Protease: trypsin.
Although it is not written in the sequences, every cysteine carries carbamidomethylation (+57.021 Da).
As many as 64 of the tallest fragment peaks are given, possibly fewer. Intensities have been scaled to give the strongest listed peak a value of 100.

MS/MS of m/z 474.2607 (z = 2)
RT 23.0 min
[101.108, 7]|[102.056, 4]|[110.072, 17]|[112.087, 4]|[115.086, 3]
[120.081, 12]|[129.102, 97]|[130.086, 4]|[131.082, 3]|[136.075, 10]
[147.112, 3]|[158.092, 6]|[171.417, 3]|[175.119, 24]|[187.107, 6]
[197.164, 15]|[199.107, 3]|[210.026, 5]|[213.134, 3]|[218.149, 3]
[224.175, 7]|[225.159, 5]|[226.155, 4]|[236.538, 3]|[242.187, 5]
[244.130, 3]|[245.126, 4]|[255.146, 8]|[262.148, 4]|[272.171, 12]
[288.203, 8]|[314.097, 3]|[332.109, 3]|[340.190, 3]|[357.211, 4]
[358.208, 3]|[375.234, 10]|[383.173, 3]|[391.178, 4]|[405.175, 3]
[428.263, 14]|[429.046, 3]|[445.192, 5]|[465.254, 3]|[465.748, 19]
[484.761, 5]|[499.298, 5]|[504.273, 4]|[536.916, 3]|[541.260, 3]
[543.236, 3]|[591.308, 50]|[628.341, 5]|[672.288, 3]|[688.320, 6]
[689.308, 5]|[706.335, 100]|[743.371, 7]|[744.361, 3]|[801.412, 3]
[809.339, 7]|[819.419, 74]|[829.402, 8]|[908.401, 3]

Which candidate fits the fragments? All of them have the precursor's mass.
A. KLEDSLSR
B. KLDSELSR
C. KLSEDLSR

B; KLDSELSR. Ion types: b and y; matched: 6 for A, 9 for B and 6 for C.

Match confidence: 0.99
Peak annotations: 101.108 a1, 102.056 imm. E, 112.087 imm. R-NH3, 158.092 y1-NH3, 175.119 y1, 224.175 b2-H2O, 225.159 b2-NH3, 242.187 b2, 244.130 y4-NH3^2+, 245.126 y2-NH3, 262.148 y2, 314.097 int(DSE-H2O), 332.109 int(DSE), 340.190 b3-NH3, 357.211 b3, 358.208 y3-NH3, 375.234 y3, 445.192 int(LDSE), 465.254 prec-H2O^2+, 465.748 prec-NH3^2+, 504.273 y4, 591.308 y5, 688.320 y6-H2O, 689.308 y6-NH3, 706.335 y6, 801.412 y7-H2O, 819.419 y7